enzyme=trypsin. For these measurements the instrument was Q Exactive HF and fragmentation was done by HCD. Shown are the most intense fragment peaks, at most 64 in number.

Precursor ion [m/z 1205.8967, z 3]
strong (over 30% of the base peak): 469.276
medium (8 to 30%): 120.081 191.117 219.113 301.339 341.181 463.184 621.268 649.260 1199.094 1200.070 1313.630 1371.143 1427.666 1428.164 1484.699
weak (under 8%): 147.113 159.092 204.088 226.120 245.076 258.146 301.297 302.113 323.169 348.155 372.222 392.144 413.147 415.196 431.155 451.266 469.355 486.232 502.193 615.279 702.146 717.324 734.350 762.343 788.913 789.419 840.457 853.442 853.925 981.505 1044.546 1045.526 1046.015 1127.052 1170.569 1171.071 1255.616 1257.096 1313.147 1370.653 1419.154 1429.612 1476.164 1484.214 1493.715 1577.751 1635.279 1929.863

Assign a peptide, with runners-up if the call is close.
AFEDWLNDDLGSYQGAQENRYVGFGNTVPPQK
Posterior probability: 0.99
Alternatives: none found

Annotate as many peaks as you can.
[(120.081, "Imm-F"), (147.113, "y1"), (159.092, "Imm-W"), (191.117, "a2"), (219.113, "b2"), (226.120, "int PQ"), (245.076, "int ED"), (258.146, "y2-NH3"), (302.113, "int DW"), (323.169, "int PPQ"), (348.155, "b3"), (372.222, "y3"), (392.144, "int FED"), (413.147, "int EDW-H2O"), (415.196, "int DWL"), (431.155, "int EDW"), (451.266, "y4-H2O"), (463.184, "b4"), (469.276, "y4"), (621.268, "a5"), (649.260, "b5"), (734.350, "a6"), (762.343, "b6"), (788.913, "y14^2+"), (789.419, "y14^2+ isotope"), (840.457, "y8"), (853.442, "y15^2+"), (981.505, "y18^2+"), (1044.546, "y10"), (1045.526, "y19^2+"), (1127.052, "y20^2+"), (1170.569, "y21^2+"), (1171.071, "y21^2+ isotope"), (1199.094, "y22^2+"), (1255.616, "y23^2+"), (1313.147, "y24^2+"), (1370.653, "y25^2+"), (1419.154, "y26-NH3^2+"), (1427.666, "y26^2+"), (1428.164, "y26^2+ isotope"), (1484.214, "y27^2+")]